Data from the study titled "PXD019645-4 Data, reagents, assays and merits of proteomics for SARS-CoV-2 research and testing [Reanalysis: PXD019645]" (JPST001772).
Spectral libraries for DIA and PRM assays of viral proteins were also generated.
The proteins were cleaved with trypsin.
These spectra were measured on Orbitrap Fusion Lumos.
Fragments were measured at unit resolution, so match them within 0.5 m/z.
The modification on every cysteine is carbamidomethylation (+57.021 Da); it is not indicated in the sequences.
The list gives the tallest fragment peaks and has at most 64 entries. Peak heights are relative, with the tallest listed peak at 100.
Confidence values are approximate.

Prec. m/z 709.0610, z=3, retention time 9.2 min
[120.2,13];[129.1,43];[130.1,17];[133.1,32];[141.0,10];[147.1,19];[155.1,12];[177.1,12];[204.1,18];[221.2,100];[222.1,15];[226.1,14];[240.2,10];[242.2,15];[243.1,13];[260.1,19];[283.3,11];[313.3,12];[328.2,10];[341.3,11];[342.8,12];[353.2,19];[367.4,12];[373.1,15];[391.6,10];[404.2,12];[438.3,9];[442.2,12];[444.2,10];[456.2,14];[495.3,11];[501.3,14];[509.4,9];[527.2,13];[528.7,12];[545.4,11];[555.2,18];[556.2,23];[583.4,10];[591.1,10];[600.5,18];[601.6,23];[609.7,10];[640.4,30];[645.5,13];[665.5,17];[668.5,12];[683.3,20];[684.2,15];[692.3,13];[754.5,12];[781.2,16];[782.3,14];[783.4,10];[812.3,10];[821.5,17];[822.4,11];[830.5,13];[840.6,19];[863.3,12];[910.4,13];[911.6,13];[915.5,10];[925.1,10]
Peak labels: y1 at 147.1; y4 at 501.3; y5 at 600.5; b2 at 242.2; b4 at 442.2; b5 at 555.2; b6 at 683.3; b9 at 910.4; y1-H2O at 129.1; y5-NH3 at 583.4; b8-H2O at 821.5; b8-H2O isotope at 822.4
Likeliest peptide: KIEALQVGACPDQDVLLKK
Chance of being right: 98%
Elemental formula: C93H161N25O29S; Precursor mass error: -0.0 ppm; Bonds covered: 8 of 18; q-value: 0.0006; Order not fixed by the main ion series: K1-I2, E3-A4, V7-A9, C10-D14, L16-K18